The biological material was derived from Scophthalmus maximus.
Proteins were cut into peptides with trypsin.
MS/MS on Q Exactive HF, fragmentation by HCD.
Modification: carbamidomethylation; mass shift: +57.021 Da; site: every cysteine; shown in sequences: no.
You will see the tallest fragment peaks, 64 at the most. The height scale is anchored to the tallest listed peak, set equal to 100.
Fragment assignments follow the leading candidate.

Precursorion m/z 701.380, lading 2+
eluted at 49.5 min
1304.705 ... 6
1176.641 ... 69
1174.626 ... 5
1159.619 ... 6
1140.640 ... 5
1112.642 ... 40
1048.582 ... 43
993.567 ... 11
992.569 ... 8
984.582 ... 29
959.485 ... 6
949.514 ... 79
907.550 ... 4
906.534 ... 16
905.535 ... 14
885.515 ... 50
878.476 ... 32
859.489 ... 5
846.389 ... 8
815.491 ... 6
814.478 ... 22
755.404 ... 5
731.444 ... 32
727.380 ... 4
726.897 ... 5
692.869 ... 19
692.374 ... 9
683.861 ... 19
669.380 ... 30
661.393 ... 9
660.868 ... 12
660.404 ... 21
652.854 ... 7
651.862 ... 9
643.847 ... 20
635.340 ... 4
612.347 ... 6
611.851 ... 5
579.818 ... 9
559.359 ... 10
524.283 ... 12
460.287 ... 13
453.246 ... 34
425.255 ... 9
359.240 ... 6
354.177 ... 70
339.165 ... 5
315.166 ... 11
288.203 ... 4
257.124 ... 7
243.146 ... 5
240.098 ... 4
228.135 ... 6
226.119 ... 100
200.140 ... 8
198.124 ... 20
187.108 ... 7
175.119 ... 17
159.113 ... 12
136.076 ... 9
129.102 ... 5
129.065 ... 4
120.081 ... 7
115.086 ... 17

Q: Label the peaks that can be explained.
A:
ion	m/z
b2	226.119
y9	949.514
b3	354.177
y11	1176.641
y9-CH4SO	885.515
y10	1048.582
y11-CH4SO	1112.642
b4	453.246
y7	731.444
y8	878.476
p-CH4SO++	669.380
y10-CH4SO	984.582
y8-CH4SO	814.478
y6	660.404
y12-H2O++	643.847
a2	198.124
p-NH3++	692.869
y1	175.119
y4	460.287
b5	524.283
y5	559.359
y11-H2O++	579.818
p-H2O++	692.374
int. QV-CO	200.140
int. QQ	257.124
y12++	652.854
y11-NH3	1159.619
y3	359.240
int. QV	228.135
y12	1304.705
y2	288.203

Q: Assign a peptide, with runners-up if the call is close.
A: PQQVAM(ox)ATVTALR
Match confidence: firm